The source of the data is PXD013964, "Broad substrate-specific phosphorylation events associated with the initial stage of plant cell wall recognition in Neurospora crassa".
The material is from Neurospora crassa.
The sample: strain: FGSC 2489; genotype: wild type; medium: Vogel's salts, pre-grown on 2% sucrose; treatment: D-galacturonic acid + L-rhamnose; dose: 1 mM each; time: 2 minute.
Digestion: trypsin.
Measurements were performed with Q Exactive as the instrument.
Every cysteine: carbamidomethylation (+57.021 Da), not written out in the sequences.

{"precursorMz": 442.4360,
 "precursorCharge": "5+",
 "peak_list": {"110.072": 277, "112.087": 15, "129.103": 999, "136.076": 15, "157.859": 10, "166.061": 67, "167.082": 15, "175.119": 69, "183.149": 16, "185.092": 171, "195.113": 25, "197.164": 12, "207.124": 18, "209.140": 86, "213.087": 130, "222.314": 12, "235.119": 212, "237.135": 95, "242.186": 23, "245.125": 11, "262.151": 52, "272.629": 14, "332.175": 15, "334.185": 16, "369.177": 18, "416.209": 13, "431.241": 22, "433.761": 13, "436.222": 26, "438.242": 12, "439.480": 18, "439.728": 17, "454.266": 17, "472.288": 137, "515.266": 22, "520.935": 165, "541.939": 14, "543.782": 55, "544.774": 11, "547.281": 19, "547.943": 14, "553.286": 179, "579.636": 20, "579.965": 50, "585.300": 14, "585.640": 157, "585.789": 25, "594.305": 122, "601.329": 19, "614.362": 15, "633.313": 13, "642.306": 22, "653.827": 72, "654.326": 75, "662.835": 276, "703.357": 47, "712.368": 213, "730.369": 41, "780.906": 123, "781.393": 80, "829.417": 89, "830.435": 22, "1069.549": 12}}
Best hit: LKPDPPHVHTAEREEPLSR, probability 99%
Calculated mass: 2207.1447 Da
Intensity explained: 63%
Organism: Neurospora crassa
Neutral mass: 2207.144 Da
Stretches of unproven order: L1-K2, P3-D4, A11-R13, P16-L17
Labelled peaks:
H immonium 110.072
R-NH3 immonium 112.087
y1 175.119
int. PD-CO 185.092
int. PP 195.113
int. PH-CO 207.124
int. HV-CO 209.140
int. PD 213.087
int. PH 235.119
int. HV 237.135
b2 242.186
y2-NH3 245.125
y2 262.151
int. PHV 334.185
int. PPHV 431.241
b4 454.266
y4 472.288
y13 3+ 520.935
y9 2+ 543.782
y14 3+ 553.286
y10-H2O 2+ 585.300
y15 3+ 585.640
y10-NH3 2+ 585.789
y10 2+ 594.305
y5 601.329
y11-H2O 2+ 653.827
y11-NH3 2+ 654.326
y11 2+ 662.835
y12-H2O 2+ 703.357
y12 2+ 712.368
y6 730.369
y14 2+ 829.417